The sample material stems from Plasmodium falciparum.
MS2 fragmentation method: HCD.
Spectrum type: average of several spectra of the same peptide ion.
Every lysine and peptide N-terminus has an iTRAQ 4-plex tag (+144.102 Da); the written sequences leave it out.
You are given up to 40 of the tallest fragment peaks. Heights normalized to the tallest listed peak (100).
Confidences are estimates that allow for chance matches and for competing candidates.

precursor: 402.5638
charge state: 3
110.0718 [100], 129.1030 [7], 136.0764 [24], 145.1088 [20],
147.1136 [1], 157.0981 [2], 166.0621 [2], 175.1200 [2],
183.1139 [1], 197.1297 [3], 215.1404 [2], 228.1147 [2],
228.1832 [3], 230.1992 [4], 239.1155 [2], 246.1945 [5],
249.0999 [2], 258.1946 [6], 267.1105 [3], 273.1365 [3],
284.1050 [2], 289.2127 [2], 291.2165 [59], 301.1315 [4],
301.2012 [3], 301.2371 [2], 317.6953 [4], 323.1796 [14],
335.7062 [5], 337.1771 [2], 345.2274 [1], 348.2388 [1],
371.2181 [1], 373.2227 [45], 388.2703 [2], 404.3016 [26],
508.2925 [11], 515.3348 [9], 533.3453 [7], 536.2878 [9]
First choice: IDYHELK
Reliability: 99%
Next best: none in contention
Modifications: only the fixed ones
Elemental formula: C50[13C]6H88N12[15N]2O15
Monoisotopic mass: 1204.6696 Da
Explained intensity: 85%
Residues whose order the peaks leave open: none
Ion assignments:
  110.0718 H immonium
  136.0764 Y immonium
  145.1088 cleaved tag
  230.1992 a1
  239.1155 HE-CO internal
  249.0999 HE-H2O internal
  258.1946 b1
  267.1105 HE internal
  273.1365 YH-CO internal
  291.2165 y1
  301.1315 YH internal
  335.7062 y4++
  337.1771 b4++
  345.2274 a2
  373.2227 b2
  404.3016 y2
  508.2925 a3
  515.3348 y3-H2O
  533.3453 y3
  536.2878 b3